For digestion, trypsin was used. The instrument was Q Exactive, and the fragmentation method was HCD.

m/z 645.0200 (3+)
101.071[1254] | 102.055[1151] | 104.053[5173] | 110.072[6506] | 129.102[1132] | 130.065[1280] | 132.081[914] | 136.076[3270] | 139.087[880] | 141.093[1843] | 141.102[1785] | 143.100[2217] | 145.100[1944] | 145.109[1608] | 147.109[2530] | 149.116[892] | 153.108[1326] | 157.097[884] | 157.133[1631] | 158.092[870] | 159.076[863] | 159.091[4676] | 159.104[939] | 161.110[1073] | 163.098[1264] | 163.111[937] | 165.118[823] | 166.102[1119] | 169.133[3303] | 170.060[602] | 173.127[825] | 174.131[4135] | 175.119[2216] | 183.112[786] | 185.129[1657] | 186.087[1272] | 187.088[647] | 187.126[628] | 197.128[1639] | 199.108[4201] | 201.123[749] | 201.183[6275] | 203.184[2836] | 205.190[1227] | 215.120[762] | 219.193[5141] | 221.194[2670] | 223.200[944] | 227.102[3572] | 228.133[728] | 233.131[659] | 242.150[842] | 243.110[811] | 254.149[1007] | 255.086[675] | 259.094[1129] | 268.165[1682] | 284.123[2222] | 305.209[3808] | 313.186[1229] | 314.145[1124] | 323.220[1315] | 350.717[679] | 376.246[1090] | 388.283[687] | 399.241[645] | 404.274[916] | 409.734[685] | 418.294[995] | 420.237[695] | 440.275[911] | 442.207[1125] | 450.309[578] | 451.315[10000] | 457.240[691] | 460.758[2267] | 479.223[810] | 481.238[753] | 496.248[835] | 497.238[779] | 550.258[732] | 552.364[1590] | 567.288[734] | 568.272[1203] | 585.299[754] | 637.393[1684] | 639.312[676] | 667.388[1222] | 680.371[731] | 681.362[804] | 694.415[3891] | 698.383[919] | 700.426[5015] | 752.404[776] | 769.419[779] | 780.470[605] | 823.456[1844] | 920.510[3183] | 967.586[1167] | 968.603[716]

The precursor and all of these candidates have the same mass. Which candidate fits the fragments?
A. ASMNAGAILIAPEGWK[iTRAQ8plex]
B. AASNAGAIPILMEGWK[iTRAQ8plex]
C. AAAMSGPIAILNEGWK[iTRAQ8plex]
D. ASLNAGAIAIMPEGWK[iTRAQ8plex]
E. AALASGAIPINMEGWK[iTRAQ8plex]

ASLNAGAIAIMPEGWK[iTRAQ8plex], labeled D.

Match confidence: 0.99
Marked peaks: y1 = 451.315; y2 = 637.393; y3 = 694.415; y4 = 823.456; y5 = 920.510; y5^2 = 460.758; b2 = 159.076; b5 = 457.240; b7 = 585.299; b8 = 698.383; b9 = 769.419; b3-H2O = 254.149; b6-H2O = 496.248; b6-NH3 = 497.238; b7-H2O = 567.288; b7-NH3 = 568.272; b8-H2O = 680.371; b8-NH3 = 681.362; b9-NH3 = 752.404; internal-GAI = 242.150; internal-NAG = 243.110; internal-PEG = 284.123; internal-AGAI = 313.186; internal-NAGA = 314.145; Imm-E = 102.055; Imm-M = 104.053; Imm-W = 159.091; whole tag = 305.209